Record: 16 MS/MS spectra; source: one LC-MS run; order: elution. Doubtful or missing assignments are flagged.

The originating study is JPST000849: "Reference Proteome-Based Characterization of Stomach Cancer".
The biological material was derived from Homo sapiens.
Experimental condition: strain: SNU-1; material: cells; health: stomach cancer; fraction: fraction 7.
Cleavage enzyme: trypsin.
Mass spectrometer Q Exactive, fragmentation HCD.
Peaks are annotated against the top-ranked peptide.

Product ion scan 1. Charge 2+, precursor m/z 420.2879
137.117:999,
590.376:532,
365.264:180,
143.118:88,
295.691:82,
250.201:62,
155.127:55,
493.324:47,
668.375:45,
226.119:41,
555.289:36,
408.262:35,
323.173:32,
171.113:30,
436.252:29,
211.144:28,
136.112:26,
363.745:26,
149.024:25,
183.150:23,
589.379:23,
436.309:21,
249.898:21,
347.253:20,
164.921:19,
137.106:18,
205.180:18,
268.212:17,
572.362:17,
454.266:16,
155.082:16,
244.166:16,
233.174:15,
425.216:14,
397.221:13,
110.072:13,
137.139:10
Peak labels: y1 +K[+8.0142] 155.127 | y3 +IP 365.264 | y5 +GA 493.324 | y6 +P 590.376 | y6++ 295.691 | b2 +K[+8.0142]I 250.201 | b3 +P 347.253 | y1-H2O 137.117 | b2-NH3 233.174 | internal PGA 226.119
Match: K[+8.0142]IPGAIPK[+8.0142]
Probability: 0.45

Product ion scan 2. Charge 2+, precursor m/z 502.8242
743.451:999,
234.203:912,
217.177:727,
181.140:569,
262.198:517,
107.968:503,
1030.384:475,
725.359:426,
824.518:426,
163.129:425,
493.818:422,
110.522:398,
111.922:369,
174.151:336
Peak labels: y1 +R[+6.0201] 181.140 | y7 743.451 | b2 +R[+6.0201]V 262.198 | b8 824.518 | y1-H2O 163.129 | a2 234.203 | precursor-H2O++ 493.818
Match: R[+6.0201]VPPPALSR[+6.0201]
Probability: 0.35

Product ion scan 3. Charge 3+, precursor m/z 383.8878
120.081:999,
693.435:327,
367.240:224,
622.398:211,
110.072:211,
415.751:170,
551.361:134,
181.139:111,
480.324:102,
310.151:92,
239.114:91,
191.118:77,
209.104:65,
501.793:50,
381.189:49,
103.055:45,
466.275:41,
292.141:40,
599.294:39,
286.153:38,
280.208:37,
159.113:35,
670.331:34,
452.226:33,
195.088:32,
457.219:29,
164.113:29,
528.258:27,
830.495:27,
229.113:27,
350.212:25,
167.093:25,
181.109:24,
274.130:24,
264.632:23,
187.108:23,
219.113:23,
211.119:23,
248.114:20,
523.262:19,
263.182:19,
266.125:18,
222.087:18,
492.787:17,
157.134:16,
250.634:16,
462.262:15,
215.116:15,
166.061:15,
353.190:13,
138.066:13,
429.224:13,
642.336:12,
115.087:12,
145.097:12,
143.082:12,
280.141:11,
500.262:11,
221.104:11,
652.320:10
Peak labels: y1 +R[+6.0201] 181.139 | y2 +V 280.208 | y3 +S 367.240 | y4 +L 480.324 | y5 +A 551.361 | y6 +A 622.398 | y7 +A 693.435 | y8 +H 830.495 | y8++ 415.751 | y9++ +T 466.275 | y10++ +A 501.793 | b2 +FA 219.113 | b4 +TH 457.219 | b4++ 229.113 | b5 +A 528.258 | b5++ 264.632 | b6 +A 599.294 | b7 +A 670.331 | y1-NH3 164.113 | y2-NH3 263.182 | y3-NH3 350.212 | y10-H2O++ 492.787 | b7-H2O 652.320 | a2 191.118 | a4 429.224 | a5 500.262 | a7 642.336 | internal AA-CO 115.087 | internal AA 143.082 | internal SV-CO 159.113 | internal HA-CO 181.109 | internal SV 187.108 | internal HA 209.104 | internal TH-CO 211.119 | internal TH-H2O 221.104 | internal TH 239.114 | internal HAA 280.141 | internal ATH-H2O 292.141 | internal ATH 310.151 | internal ATHA 381.189 | immonium H 110.072 | immonium F 120.081
Match: FATHAAALSVR[+6.0201]
Probability: 0.99
Modifications: a heavy SILAC label on R11; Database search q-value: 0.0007; From protein: Splicing factor, proline- and glutamine-rich (SFPQ, P23246)

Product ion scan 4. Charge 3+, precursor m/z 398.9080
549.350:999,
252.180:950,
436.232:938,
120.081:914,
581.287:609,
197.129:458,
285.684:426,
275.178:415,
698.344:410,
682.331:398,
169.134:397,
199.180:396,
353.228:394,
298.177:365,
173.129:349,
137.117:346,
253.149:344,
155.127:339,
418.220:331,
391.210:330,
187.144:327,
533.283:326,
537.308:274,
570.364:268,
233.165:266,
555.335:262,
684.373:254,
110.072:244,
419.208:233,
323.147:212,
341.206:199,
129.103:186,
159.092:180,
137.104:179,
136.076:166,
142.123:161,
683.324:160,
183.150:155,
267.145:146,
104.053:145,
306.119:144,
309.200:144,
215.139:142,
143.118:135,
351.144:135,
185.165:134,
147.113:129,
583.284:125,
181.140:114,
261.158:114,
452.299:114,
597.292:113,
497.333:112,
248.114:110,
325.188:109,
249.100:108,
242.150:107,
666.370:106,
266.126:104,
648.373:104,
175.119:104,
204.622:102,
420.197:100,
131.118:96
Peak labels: y1 +K[+8.0142] 155.127 | y2 +P 252.180 | y3 +T 353.228 | y4 +V 452.299 | y5 +P 549.350 | y5++ 275.178 | b2 +QH 266.126 | b3 +G 323.147 | b4 +I 436.232 | b5 +P 533.283 | b5++ 267.145 | y1-H2O 137.117 | b2-H2O 248.114 | b2-NH3 249.100 | b3-NH3 306.119 | b4-H2O 418.220 | b4-NH3 419.208 | internal PVT 298.177 | immonium H 110.072
Match: QHGIPIPVTPK[+8.0142]
Probability: 0.99
Modifications: a heavy SILAC label on K11; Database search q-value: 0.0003; From protein: Argininosuccinate synthase (ASS1, P00966)

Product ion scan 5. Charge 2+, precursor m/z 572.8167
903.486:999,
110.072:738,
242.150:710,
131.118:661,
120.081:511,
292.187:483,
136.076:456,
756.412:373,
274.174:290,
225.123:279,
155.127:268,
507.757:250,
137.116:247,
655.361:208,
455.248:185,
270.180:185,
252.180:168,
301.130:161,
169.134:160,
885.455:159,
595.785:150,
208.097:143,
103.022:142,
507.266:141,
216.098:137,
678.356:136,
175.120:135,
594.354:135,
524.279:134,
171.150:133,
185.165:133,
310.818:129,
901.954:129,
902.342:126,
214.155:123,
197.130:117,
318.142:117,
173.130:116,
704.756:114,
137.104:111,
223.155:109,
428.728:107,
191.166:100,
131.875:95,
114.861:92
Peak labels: y1 +K[+8.0142] 155.127 | y2 +H 292.187 | y3 +Y 455.248 | y5 +SL 655.361 | y6 +T 756.412 | y7 +F 903.486 | b2 +IQ 242.150 | y1-H2O 137.116 | y2-H2O 274.174 | y7-H2O 885.455 | y8-H2O++ 507.266 | y8-NH3++ 507.757 | b2-NH3 225.123 | a2 214.155 | internal YH 301.130 | immonium H 110.072 | immonium F 120.081 | immonium Y 136.076
Match: IQFTSLYHK[+8.0142]
Probability: 0.99
Modifications: a heavy SILAC label on K9; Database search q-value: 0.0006; From protein: Forkhead box protein K1 (FOXK1, P85037)

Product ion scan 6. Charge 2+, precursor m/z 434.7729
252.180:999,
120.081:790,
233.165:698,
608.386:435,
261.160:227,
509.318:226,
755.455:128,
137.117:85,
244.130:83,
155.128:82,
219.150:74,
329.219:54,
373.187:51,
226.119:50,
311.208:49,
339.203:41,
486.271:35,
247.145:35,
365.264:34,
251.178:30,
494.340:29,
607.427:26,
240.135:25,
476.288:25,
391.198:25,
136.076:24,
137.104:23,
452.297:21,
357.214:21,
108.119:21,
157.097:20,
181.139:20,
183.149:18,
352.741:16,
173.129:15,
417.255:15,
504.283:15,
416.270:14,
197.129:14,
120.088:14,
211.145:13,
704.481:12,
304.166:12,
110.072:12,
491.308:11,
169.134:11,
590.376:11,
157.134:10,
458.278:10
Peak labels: y1 +K[+8.0142] 155.128 | y2 +P 252.180 | y3 +I 365.264 | y4 +S 452.297 | y5 +G 509.318 | y6 +V 608.386 | y7 +F 755.455 | b2 +LF 261.160 | b5 +VGS 504.283 | y1-H2O 137.117 | y5-H2O 491.308 | y6-H2O 590.376 | b5-H2O 486.271 | a2 233.165 | a5 476.288 | internal VG 157.097 | internal IP-CO 183.149 | internal IP 211.145 | internal FV-CO 219.150 | internal VGS-H2O 226.119 | internal VGS 244.130 | internal FV 247.145 | internal FVG 304.166 | internal VGSI 357.214 | internal FVGS 391.198 | immonium F 120.081
Match: LFVGSIPK[+8.0142]
Probability: 0.99
Modifications: a heavy SILAC label on K8; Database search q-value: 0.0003

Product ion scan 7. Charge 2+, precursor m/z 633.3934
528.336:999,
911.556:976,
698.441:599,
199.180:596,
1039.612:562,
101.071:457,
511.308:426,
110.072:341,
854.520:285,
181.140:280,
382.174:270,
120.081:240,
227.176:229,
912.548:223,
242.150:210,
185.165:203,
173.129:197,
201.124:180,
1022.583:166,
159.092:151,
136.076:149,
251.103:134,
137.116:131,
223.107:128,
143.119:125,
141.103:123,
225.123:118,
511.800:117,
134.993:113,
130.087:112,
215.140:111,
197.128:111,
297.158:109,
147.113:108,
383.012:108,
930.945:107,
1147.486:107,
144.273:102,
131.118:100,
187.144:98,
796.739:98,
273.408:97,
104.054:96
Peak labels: y1 +R[+6.0201] 181.140 | y4 +PHI 528.336 | y6 +GI 698.441 | y9 +GGV 911.556 | y10 +Q 1039.612 | b2 +IL 227.176 | y4-NH3 511.308 | y10-NH3 1022.583 | y10-NH3++ 511.800 | a2 199.180 | internal LQ 242.150 | immonium Q 101.071 | immonium H 110.072
Match: ILQGGVGIPHIR[+6.0201]
Probability: 0.99
Modifications: a heavy SILAC label on R12; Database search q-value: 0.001; From protein: Casein kinase I isoform alpha (CSNK1A1, P48729)

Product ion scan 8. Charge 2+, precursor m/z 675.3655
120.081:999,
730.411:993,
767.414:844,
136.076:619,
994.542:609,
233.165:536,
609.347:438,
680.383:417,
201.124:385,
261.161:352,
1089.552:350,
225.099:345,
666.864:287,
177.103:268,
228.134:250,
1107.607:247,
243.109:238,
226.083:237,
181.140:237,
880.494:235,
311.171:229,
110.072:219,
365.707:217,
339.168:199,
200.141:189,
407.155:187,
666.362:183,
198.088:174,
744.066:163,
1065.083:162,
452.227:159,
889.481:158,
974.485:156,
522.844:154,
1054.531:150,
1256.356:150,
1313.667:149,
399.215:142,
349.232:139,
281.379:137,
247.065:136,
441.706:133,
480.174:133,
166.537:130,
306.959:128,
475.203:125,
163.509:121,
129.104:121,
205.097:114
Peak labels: y1 +R[+6.0201] 181.140 | y3 +MS 399.215 | y5 +PI 609.347 | y6 +A 680.383 | y7 +S 767.414 | y8 +L 880.494 | y9 +N 994.542 | b2 +QN 243.109 | b2-H2O 225.099 | b2-NH3 226.083 | b3-NH3 339.168 | b4-H2O 452.227 | precursor-H2O++ 666.362 | precursor-H2O++ isotope 666.864
Match: QNINLSAPIMSR[+6.0201]
Probability: 0.90
Modifications: a heavy SILAC label on R12; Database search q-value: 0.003; From protein: DNA replication licensing factor MCM6 (MCM6, Q14566)

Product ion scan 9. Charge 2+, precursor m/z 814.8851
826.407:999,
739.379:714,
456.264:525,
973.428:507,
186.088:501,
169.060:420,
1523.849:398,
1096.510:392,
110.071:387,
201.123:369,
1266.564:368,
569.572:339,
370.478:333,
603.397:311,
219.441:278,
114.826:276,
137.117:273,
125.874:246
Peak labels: y3 +FQR[+6.0201] 456.264 | y6 +PAD 739.379 | y7 +S 826.407 | b2 +GQ 186.088 | b2-NH3 169.060
Match: GQLGNWM[+15.9949]SPADFQR[+6.0201]
Probability: 0.85
Modifications: oxidation on M7 and a heavy SILAC label on R14; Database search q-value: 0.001; From protein: Phosphoenolpyruvate carboxykinase [GTP], mitochondrial (PCK2, Q16822)

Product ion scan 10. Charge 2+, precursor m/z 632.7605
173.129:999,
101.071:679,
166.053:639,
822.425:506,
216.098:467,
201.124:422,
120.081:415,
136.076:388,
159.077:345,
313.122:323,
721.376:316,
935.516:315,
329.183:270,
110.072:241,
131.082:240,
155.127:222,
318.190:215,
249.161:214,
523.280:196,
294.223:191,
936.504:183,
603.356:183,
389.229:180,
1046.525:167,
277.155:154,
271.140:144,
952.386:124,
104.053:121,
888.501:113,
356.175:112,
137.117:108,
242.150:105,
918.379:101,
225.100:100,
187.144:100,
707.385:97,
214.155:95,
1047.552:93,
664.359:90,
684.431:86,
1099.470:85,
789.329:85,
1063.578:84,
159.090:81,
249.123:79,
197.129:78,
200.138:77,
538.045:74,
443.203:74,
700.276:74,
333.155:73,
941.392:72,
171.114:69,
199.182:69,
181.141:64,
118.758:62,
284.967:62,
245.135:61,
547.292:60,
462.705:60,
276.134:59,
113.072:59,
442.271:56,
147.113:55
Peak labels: y1 +M[+15.9949] 166.053 | y2 +F 313.122 | y5 +HSY 700.276 | y7 +AF 918.379 | b2 +TG 159.077 | b3 +G 216.098 | b8 789.329 | b10 +YF 1099.470 | y2-CH4SO 249.123 | a2 131.082 | internal AFH 356.175 | internal AFHS 443.203 | immonium M 104.053 | immonium H 110.072 | immonium F 120.081 | immonium Y 136.076
Match: TGGMAFHSYFM[+15.9949]
Probability: 0.99
Modifications: oxidation on M11; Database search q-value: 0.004; From protein: Fatty acid synthase (FASN, P49327); Peptide ends: one end was not made by the enzyme

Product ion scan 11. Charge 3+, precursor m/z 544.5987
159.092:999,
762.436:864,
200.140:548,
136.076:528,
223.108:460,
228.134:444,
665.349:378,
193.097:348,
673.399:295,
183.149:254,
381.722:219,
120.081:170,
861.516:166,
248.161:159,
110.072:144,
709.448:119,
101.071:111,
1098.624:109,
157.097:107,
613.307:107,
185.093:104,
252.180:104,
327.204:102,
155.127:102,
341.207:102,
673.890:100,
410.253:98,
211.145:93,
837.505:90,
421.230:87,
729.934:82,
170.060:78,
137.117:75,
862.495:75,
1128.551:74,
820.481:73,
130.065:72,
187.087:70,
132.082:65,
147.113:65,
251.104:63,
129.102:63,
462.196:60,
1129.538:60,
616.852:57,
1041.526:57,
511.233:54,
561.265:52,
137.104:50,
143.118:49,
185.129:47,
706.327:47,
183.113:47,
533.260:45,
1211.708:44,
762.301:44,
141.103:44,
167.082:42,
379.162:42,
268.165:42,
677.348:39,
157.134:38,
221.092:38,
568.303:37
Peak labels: y1 +K[+8.0142] 155.127 | y3 +HE 421.230 | y4 +F 568.303 | y5 +P 665.349 | y8 +YNV 1041.526 | y9 +S 1128.551 | y10++ +P 613.307 | b2 +GY 221.092 | y1-H2O 137.117 | a2 193.097 | internal PSYN 462.196 | internal PFHE 511.233 | internal PSYNV 561.265 | immonium H 110.072 | immonium F 120.081 | immonium Y 136.076 | immonium W 159.092
Match: GYWPSYNVPFHEK[+8.0142]
Probability: 0.75

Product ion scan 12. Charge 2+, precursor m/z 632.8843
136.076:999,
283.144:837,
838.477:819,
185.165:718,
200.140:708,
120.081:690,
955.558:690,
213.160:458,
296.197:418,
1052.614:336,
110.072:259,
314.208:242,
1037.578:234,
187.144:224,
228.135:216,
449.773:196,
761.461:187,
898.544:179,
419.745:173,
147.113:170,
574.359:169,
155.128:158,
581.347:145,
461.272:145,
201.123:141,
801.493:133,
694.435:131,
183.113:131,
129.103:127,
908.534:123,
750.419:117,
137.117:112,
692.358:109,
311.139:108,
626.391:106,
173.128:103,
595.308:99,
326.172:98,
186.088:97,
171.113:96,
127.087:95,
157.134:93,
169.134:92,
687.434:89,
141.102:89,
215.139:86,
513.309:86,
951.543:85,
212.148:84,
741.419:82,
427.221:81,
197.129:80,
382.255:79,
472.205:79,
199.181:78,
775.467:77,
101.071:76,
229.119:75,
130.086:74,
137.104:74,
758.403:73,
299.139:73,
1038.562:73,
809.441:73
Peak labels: y1 +K[+8.0142] 155.128 | y5 513.309 | y6 +I 626.391 | y7 +D 741.419 | y8 +P 838.477 | y8++ 419.745 | y9 +L 951.543 | y10 +T 1052.614 | b2 +LV 213.160 | b3 +T 314.208 | y1-H2O 137.117 | b3-H2O 296.197 | a2 185.165 | internal LPD 326.172 | internal TLPD 427.221
Match: LVTLPDITSVAK[+8.0142]
Probability: 0.99
Modifications: a heavy SILAC label on K12; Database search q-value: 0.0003; From protein: Serine dehydratase-like (SDSL, Q96GA7)

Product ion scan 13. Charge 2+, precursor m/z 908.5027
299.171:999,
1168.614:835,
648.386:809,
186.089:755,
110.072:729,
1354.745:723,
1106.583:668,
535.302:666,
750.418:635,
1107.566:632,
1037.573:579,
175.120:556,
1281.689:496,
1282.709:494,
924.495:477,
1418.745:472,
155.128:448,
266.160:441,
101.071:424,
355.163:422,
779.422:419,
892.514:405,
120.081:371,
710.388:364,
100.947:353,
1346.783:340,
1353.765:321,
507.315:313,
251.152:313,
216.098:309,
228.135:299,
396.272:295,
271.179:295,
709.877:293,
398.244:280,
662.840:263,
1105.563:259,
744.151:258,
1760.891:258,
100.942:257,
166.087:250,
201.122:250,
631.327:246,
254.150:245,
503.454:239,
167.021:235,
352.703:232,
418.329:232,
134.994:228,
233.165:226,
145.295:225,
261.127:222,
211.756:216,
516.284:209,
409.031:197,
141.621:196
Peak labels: y1 +K[+8.0142] 155.128 | y3 +IQ 396.272 | y6 +PEQ 750.418 | y8 +SS 924.495 | y9 +L 1037.573 | y10 +M 1168.614 | y11 +L 1281.689 | y12 +H 1418.745 | y12++ 709.877 | b2 +AN 186.089 | b3 +I 299.171 | b4 +V 398.244 | b5 +H 535.302 | b6 +L 648.386 | b7 +M 779.422 | b8 +L 892.514 | y2-NH3 266.160 | a3 271.179 | internal LS 201.122 | internal NI 228.135 | internal HL 251.152 | internal PEQ 355.163 | immonium Q 101.071 | immonium H 110.072
Match: ANIVHLMLSSPEQIQK[+8.0142]
Probability: 0.99
Modifications: a heavy SILAC label on K16; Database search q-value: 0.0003; From protein: Exportin-2 (CSE1L, P55060)

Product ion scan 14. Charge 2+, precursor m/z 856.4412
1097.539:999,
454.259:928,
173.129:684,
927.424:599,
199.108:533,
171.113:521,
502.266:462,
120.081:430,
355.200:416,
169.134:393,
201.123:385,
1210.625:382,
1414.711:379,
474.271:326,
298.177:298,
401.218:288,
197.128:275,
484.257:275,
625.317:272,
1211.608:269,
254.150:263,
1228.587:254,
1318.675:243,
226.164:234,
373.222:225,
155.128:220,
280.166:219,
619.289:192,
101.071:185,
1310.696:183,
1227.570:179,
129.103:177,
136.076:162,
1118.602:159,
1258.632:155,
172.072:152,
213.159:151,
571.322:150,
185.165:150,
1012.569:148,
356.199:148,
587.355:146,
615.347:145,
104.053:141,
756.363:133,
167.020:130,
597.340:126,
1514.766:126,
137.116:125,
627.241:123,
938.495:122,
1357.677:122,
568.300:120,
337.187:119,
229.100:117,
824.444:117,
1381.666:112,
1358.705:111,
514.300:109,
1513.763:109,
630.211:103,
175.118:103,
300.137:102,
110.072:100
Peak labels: y1 +K[+8.0142] 155.128 | y2 +A 226.164 | y4 +PM 454.259 | y5 +N 568.300 | y6 +G 625.317 | y7 +M 756.363 | y9 +GN 927.424 | y11 +GL 1097.539 | y12 +I 1210.625 | y13 +F 1357.677 | y14 +G 1414.711 | y15 +V 1513.763 | b2 +TP 199.108 | b3 +V 298.177 | b4 +G 355.200 | b5 +F 502.266 | b6 +I 615.347 | b13 1258.632 | y1-H2O 137.116 | b3-H2O 280.166 | b4-H2O 337.187 | b5-H2O 484.257 | b6-H2O 597.340 | b10-H2O 938.495 | a2 171.113 | a5 474.271 | a6 587.355 | internal PV-CO 169.134 | internal GN 172.072 | internal PV 197.128 | internal PM 229.100 | internal PVG 254.150 | internal PMA 300.137 | internal PVGF 401.218 | internal PVGFI 514.300 | internal PVGFIG 571.322 | immonium M 104.053 | immonium F 120.081 | y15 isotope 1514.766
Match: TPVGFIGLGNMGNPMAK[+8.0142]
Probability: 0.99
Modifications: a heavy SILAC label on K17; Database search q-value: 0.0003; From protein: 3-hydroxyisobutyrate dehydrogenase, mitochondrial (HIBADH, P31937)

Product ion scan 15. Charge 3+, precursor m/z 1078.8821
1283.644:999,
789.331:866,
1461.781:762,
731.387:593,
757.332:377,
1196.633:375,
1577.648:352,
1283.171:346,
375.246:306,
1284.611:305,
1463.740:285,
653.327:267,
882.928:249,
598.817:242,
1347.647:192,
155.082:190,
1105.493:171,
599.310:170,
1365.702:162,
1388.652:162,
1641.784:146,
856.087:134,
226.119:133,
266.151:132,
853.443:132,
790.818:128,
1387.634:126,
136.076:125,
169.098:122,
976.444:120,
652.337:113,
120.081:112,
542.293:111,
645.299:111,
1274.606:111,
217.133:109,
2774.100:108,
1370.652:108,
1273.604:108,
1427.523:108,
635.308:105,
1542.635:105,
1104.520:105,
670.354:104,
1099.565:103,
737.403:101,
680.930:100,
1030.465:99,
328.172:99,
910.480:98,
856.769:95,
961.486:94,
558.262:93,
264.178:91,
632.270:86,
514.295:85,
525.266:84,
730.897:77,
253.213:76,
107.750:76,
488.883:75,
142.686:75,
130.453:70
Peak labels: y3 +PPR[+6.0201] 375.246 | y6 +NTF 737.403 | y10 1196.633 | y10++ 598.817 | y13 +PPA 1461.781 | y13++ 731.387 | b6 542.293 | b7 +G 599.310 | b8 +A 670.354 | b13 1099.565 | y24-NH3++ 1274.606 | b6-NH3 525.266 | b8-H2O 652.337 | b8-NH3 653.327 | internal GAP 226.119 | internal PPA 266.151 | immonium F 120.081
Match: VGGTNLGAPGAFGQSPFSQPPAPPHQNTFPPR[+6.0201]
Probability: 0.90
Modifications: a heavy SILAC label on R32; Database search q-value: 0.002; From protein: Far upstream element-binding protein 3 (FUBP3, Q96I24)

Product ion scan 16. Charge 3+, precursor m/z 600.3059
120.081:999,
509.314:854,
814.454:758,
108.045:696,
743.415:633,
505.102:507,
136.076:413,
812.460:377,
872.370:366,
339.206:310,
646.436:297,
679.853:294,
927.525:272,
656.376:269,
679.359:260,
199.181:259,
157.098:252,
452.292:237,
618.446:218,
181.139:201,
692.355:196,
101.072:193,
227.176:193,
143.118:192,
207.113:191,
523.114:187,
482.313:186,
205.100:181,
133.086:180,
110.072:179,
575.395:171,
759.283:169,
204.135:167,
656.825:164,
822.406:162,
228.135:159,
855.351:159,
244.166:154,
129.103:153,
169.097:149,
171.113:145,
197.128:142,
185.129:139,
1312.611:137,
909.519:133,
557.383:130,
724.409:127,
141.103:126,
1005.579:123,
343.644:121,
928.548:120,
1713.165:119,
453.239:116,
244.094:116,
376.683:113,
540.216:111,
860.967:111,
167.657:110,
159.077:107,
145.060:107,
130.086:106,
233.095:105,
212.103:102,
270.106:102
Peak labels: y1 +R[+6.0201] 181.139 | y3 +SA 339.206 | y4 +L 452.292 | y5 +G 509.314 | y6 +F 656.376 | y7 +S 743.415 | y8 +A 814.454 | y9 +L 927.525 | b3 +GDA 244.094 | b8 759.283 | b9 +I 872.370 | y9-H2O 909.519 | b9-NH3 855.351 | a2 145.060 | immonium Q 101.072 | immonium F 120.081
Match: GDADQASNILASFGLSAR[+6.0201]
Probability: 0.99
Modifications: a heavy SILAC label on R18; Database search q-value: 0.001; From protein: Matrin-3 (MATR3, P43243)